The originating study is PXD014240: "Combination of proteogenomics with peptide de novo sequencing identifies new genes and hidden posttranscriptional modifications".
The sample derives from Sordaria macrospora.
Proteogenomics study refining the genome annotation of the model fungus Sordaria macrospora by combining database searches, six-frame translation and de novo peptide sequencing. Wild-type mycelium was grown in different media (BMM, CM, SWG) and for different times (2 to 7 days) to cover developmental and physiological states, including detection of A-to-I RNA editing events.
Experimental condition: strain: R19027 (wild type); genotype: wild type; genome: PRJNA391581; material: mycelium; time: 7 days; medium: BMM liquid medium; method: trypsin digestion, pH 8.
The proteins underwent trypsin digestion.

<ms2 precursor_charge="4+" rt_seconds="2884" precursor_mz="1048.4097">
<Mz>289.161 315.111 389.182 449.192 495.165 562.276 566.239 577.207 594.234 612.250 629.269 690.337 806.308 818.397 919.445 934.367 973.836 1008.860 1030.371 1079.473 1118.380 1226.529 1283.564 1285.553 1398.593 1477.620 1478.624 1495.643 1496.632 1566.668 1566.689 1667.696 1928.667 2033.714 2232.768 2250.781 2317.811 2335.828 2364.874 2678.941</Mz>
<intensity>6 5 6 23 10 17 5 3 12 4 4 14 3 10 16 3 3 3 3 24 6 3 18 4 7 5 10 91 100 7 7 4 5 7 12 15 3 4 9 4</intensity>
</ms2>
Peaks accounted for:
- 289.161: y2
- 449.192: y3
- 562.276: y4
- 690.337: y5
- 818.397: y6
- 919.445: y7
- 1079.473: y8
- 1226.529: y9
- 1283.564: y10
- 1398.593: y11
- 1495.643: y12
- 1566.689: y13
- 1667.696: y14
- 629.269: b6
- 973.836: b17^2+
- 2033.714: b18
- 2250.781: b20
- 1477.620: y12-H2O
- 1478.624: y12-NH3
- 612.250: b6-NH3
- 1030.371: b10-H2O
- 1928.667: b17-H2O
- 1008.860: b18-NH3^2+
- 2232.768: b20-H2O
- 2678.941: b24-NH3
- 315.111: internal-C(+57.02)GP
- 577.207: internal-PDGFC(+57.02)
What it could be:
#1 QC(+57.02)GPSVC(+57.02)SGDTPHC(+57.02)C(+57.02)NESC(+57.02)GIC(+57.02)TAPDGFC(+57.02)TQQLC(+57.02)NR (confidence 0.90)
Mods: carbamidomethylation on C2, carbamidomethylation on C7, carbamidomethylation on C14, carbamidomethylation on C15, carbamidomethylation on C19, carbamidomethylation on C22, carbamidomethylation on C29 and carbamidomethylation on C34 | Formula: C161H252N54O62S8 | Calculated mass: 4189.5992 Da | Precursor mass error: +2.5 ppm | Explained intensity: 65% | Cleavages seen: 17 of 35 | Protein match: Uncharacterized protein (SMACR_01548, A0A8S9A1K7) | Position in protein: 140-175 | Species: Sordaria macrospora | Measured neutral mass: 4189.610 Da